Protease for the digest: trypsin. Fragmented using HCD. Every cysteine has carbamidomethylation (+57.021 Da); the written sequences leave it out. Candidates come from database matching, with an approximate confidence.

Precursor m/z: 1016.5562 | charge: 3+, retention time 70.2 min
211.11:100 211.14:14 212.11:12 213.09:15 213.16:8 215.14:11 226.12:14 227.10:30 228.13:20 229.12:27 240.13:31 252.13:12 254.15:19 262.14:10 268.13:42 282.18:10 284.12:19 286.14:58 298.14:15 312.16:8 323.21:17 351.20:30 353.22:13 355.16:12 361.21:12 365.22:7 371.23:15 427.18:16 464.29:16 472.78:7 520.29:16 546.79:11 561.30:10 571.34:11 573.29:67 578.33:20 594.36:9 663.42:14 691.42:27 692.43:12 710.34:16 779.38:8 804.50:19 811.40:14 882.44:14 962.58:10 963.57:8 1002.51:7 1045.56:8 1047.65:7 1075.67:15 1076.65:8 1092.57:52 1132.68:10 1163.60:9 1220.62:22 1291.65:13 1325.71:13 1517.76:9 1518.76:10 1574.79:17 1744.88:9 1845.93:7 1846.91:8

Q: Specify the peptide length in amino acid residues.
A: It contains 31 residues.

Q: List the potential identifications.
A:
- EVGLPPGVLNILTGLGPEAGAPLATHPDVDK | 0.99

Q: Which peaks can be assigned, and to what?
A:
262.14: y2
361.21: y3
573.29: y5
710.34: y6
811.40: y7
882.44: y8
1092.57: y10
546.79: y10++
1163.60: y11
1220.62: y12
1291.65: y13
1517.76: y15
1574.79: y16
1744.88: y18
1845.93: y19
229.12: b2
286.14: b3
779.38: y16-NH3++
211.11: b2-H2O
268.13: b3-H2O
213.09: int(PD)
213.16: int(VL)
215.14: int(LT)
226.12: int(GAP)
227.10: int(PE)
228.13: int(LN)
252.13: int(PPG)
254.15: int(PGV)
282.18: int(APL)
284.12: int(GPE)
298.14: int(PEA)
312.16: int(PDV)
351.20: int(PPGV)
353.22: int(APLA)
355.16: int(GPEA)
365.22: int(GLPP)
427.18: int(PDVD)
464.29: int(PPGVL)
520.29: int(PLATH)
578.33: int(PPGVLN)
594.36: int(PGVLNI)
1518.76: y15 isotope

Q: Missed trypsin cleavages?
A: None.

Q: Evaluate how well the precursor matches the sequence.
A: +4.2 ppm, based on a calculated m/z of 1016.5519.

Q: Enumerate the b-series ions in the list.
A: b2 and b3.